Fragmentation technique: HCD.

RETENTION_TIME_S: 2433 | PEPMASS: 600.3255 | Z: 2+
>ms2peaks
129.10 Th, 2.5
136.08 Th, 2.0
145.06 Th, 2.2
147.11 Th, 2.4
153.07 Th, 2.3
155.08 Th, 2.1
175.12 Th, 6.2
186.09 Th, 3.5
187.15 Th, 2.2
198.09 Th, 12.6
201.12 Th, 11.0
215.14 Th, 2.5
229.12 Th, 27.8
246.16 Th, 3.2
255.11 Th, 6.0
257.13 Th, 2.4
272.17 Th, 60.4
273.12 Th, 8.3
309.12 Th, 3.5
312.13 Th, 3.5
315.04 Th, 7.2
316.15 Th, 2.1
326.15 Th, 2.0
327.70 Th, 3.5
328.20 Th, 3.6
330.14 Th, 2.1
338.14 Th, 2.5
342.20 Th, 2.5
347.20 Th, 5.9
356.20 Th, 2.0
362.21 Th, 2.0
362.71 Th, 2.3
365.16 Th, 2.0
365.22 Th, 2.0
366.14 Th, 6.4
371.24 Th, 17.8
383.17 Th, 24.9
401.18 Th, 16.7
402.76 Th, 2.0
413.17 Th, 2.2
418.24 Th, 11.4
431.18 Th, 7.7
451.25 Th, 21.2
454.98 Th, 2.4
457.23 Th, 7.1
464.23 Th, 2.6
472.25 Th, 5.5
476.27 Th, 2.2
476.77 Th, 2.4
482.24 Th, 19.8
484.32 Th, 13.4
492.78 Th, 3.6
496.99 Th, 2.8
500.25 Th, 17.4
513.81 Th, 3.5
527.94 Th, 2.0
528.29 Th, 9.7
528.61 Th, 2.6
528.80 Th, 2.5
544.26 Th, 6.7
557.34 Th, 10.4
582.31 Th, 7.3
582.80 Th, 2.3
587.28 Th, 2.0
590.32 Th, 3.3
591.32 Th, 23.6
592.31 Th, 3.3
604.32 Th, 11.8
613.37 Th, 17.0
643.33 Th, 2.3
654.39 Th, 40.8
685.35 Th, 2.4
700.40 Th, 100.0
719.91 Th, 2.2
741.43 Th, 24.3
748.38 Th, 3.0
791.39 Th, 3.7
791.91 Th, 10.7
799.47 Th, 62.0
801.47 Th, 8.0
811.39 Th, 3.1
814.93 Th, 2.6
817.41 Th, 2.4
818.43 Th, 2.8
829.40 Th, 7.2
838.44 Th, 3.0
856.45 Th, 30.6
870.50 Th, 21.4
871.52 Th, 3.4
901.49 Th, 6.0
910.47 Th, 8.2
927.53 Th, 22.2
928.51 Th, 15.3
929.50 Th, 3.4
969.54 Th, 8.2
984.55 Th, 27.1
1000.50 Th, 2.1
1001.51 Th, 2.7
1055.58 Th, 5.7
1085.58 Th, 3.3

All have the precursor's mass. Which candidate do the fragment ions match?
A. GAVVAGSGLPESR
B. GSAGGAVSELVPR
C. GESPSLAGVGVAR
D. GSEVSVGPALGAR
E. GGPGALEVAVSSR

B fits best. Matching the b and y ions to the spectrum gives 1 for A, 20 for B, 2 for C, 5 for D and 2 for E.

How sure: 0.99
Fragment ions: 175.12 = y1; 272.17 = y2; 371.24 = y3; 484.32 = y4; 613.37 = y5; 700.40 = y6; 799.47 = y7; 870.50 = y8; 927.53 = y9; 984.55 = y10; 492.78 = y10(2+); 1055.58 = y11; 528.29 = y11(2+); 145.06 = b2; 273.12 = b4; 330.14 = b5; 401.18 = b6; 500.25 = b7; 587.28 = b8; 829.40 = b10; 198.09 = b3-H2O; 255.11 = b4-H2O; 312.13 = b5-H2O; 383.17 = b6-H2O; 482.24 = b7-H2O; 811.39 = b10-H2O; 910.47 = b11-H2O; 472.25 = a7; 591.32 = parent-H2O(2+); 186.09 = internal AGG; 257.13 = internal AGGA; 316.15 = internal VSE; 342.20 = internal ELV